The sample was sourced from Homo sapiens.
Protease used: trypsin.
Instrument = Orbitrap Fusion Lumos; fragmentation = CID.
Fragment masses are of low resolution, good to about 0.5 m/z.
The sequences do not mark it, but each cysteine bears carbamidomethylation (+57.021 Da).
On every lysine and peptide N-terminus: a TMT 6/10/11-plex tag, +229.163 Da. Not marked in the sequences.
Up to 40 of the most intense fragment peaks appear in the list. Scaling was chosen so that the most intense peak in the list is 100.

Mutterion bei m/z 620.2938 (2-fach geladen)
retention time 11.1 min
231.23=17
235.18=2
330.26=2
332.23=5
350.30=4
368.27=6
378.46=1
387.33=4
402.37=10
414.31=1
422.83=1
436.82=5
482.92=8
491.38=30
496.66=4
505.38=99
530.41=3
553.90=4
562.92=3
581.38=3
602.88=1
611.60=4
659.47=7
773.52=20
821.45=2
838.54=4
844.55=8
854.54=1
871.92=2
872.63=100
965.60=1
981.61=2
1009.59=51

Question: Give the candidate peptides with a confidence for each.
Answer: GDQENVHPD
Confidence in the match: 99%

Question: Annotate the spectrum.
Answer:
mz,ion
231.23,y2
368.27,y3
581.38,y5
838.54,y7
402.37,b2
530.41,b3
659.47,b4
773.52,b5
872.63,b6
1009.59,b7
505.38,b7++
553.90,b8++
350.30,y3-H2O
821.45,y7-NH3
854.54,b6-H2O
844.55,a6
981.61,a7
611.60,p-H2O++

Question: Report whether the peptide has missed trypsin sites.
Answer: Zero.